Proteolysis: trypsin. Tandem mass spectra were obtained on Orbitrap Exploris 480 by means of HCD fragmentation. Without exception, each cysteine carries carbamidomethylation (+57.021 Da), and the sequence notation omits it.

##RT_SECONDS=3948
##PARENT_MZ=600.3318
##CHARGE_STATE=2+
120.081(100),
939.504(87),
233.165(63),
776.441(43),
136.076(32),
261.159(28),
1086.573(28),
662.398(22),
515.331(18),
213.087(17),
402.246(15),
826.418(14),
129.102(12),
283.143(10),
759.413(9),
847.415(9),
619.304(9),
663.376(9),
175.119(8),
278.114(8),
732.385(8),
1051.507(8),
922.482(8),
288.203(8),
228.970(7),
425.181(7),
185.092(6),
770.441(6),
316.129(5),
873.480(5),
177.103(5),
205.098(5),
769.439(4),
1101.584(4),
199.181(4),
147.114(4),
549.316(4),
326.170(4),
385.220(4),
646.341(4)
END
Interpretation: IFYNFLNRI - 99%
Modified residues: none | Formula: C59H86N14O13 | Theoretical neutral mass: 1198.6499 Da | Mass error: -0.7 ppm | Share of listed intensity explained: 74% | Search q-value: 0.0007 | Observed mass: 1198.649 Da | Residues whose order the peaks leave open: R8-I9
Fragment matches:
120.081  Imm-F
136.076  Imm-Y
233.165  a2
261.159  b2
278.114  internal YN
288.203  y2
385.220  y3-NH3
402.246  y3
425.181  internal FYN
515.331  y4
662.398  y5
759.413  y6-NH3
776.441  y6
922.482  y7-NH3
939.504  y7
1086.573  y8